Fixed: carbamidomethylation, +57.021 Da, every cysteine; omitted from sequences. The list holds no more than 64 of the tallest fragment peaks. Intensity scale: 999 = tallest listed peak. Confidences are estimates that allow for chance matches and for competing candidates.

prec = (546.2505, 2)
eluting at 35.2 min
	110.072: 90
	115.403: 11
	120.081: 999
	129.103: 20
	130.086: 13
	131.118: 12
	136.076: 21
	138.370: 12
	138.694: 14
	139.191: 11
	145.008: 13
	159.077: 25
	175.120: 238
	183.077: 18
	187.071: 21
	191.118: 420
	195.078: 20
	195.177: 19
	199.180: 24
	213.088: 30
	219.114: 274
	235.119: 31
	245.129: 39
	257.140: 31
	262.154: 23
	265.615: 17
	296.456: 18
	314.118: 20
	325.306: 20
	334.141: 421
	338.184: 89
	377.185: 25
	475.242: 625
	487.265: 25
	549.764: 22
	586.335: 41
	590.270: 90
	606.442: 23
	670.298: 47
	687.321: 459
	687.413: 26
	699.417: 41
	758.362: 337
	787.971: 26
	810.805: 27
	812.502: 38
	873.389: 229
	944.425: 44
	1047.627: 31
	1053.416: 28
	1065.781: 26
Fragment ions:
110.07 immonium H
120.08 immonium F
136.08 immonium Y
159.08 int. AD-CO
175.12 y1
187.07 int. AD
191.12 a2
213.09 int. PN[Deamidated]
219.11 b2
334.14 b3
338.18 y2
475.24 y3
590.27 y4
670.30 y5-NH3
687.32 y5
758.36 y6
873.39 y7
944.43 y8
Peptide: FADAPN[Deamidated]HYR (99%)
PTMs: deamidation on N6
Precursor error: +3.0 ppm
Cleavages seen: 8 of 8
Taxon: Homo sapiens
Observed mass: 1090.486 Da

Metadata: Sample: Homo sapiens. Acquired with HCD fragmentation.